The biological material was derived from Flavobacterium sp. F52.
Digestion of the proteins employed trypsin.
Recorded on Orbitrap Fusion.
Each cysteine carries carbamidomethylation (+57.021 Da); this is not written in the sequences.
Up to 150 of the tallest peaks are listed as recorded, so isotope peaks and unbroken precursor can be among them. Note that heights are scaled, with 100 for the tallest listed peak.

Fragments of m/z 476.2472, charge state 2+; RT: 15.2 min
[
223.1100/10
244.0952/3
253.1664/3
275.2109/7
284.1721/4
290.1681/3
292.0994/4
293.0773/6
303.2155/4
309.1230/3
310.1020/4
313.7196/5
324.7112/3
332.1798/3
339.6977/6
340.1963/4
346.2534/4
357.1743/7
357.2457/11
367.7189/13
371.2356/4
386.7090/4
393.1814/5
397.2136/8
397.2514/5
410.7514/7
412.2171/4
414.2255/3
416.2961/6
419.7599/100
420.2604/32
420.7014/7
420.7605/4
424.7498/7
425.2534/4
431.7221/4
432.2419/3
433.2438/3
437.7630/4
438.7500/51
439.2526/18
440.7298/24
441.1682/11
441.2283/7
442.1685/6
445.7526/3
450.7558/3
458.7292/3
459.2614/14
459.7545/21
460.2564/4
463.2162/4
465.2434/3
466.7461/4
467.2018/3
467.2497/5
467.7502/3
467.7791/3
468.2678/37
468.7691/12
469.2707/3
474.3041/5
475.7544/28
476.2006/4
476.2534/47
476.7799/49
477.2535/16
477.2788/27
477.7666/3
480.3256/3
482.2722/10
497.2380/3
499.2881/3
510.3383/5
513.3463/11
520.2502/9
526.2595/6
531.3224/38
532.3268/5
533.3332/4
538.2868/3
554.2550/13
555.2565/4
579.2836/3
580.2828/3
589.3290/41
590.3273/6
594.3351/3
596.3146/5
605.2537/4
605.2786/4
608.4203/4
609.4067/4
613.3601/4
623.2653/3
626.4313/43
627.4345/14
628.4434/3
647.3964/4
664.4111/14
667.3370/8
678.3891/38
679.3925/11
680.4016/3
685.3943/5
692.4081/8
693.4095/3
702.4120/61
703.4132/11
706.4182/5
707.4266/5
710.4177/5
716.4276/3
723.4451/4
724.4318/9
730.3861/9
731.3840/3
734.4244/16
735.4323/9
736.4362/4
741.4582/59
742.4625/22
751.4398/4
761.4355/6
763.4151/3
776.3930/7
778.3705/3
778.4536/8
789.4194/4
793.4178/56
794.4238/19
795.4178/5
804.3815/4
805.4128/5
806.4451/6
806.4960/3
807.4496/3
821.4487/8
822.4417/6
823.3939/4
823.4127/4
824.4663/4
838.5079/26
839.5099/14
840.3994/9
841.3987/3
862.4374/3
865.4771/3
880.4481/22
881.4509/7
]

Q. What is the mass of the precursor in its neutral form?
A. Taking the proton mass 1.00728 off the m/z and then multiplying by 2 gives 950.480 Da.

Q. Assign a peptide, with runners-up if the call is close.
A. ASDFDIKR (confidence 99%)

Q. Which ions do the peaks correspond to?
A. 303.2155 (y2+); 339.6977 (y5++); 340.1963 (y5++ isotope); 397.2136 (y6++); 416.2961 (y3+); 431.7221 (y7-H2O++); 440.7298 (y7++); 441.2283 (y7++ isotope); 531.3224 (y4+); 532.3268 (y4+ isotope); 678.3891 (y5+); 679.3925 (y5+ isotope); 680.4016 (y5+ 2nd isotope); 776.3930 (y6-NH3+); 793.4178 (y6+); 794.4238 (y6+ isotope); 862.4374 (y7-H2O+); 880.4481 (y7+); 881.4509 (y7+ isotope)

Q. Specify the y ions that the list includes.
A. y2, y3, y4, y5, y6 and y7.

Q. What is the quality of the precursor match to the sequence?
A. The theoretical value, m/z 476.2483, yields a relative error of -2.4 ppm.

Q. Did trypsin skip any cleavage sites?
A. 1 missed: after K7.

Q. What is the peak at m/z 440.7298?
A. You are looking at y7++ at m/z 440.7298, which corresponds to the last 7 residues (SDFDIKR), charge 2+.